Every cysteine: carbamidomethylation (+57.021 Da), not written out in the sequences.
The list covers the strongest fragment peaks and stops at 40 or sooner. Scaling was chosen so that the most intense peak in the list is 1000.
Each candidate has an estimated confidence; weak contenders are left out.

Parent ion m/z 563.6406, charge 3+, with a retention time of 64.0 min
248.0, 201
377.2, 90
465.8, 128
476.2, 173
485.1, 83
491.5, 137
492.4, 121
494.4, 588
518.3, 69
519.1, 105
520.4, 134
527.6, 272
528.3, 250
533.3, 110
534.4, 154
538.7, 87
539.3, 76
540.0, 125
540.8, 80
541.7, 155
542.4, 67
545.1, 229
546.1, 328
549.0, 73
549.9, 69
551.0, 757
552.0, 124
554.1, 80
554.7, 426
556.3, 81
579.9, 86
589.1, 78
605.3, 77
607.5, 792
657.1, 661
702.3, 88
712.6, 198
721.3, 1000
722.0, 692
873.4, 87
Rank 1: SCEVIIGSTHILTPR(+6.02)
Match confidence: firm, 99%
Molecular formula: C66[13C]6H123N21O23S
Calculated monoisotopic mass: 1687.9023 Da
Error: -1.4 ppm
Bond coverage: 6 of 14
Protein: Syntaxin-binding protein 3 (Stxbp3, Q60770)
Organism: Mus musculus
Neutral mass: 1687.900 Da
Order taken from the database: S1-C2, G7-H10, I11-R15
Assigned peaks: y13²⁺ (721.3); y11²⁺ (607.5); y10²⁺ (551.0); y12²⁺ (657.1); y9²⁺ (494.4); b2 (248.0); y13-H2O²⁺ (712.6); b4 (476.2); b3 (377.2); b6 (702.3); b5 (589.1); y5 (605.3)

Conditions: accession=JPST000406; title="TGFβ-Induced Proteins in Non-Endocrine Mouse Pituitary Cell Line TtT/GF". Organism(s): Mus musculus. Proteolysis was carried out with trypsin. Instrument | LTQ Orbitrap. Fragment m/z values are accurate only to about 0.5.